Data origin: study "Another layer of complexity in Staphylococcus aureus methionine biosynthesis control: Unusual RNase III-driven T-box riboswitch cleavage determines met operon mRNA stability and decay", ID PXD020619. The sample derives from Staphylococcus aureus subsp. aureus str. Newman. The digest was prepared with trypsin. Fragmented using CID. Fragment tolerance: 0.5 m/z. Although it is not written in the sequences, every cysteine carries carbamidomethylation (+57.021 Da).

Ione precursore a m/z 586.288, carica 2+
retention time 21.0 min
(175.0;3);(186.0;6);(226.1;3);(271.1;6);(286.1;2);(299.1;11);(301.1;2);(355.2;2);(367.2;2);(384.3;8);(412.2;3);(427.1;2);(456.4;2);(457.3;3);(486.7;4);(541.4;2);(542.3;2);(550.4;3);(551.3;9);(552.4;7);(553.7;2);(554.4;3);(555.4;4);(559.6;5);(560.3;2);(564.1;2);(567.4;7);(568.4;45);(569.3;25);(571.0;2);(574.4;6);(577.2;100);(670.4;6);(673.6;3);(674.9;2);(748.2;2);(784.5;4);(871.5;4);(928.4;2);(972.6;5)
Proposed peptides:
1. QATSNDSLEAK[Label:13C(6)15N(2)] (99%)
Calculated mass: 1170.5608 Da; Share of listed intensity explained: 42%; Cleavages seen: 7 of 10; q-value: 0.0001; Species: Staphylococcus aureus; Neutral mass: 1170.561 Da; Order not fixed by the main ion series: Q1-A2, S7-L8, A10-K11
Explained peaks:
- p-H2O²⁺, 577.2
- y6, 670.4
- y9, 972.6
- y5, 555.4
- y7, 784.5
- y8, 871.5
- y2, 226.1
- b9-H2O, 928.4
- y3, 355.2
- b3, 301.1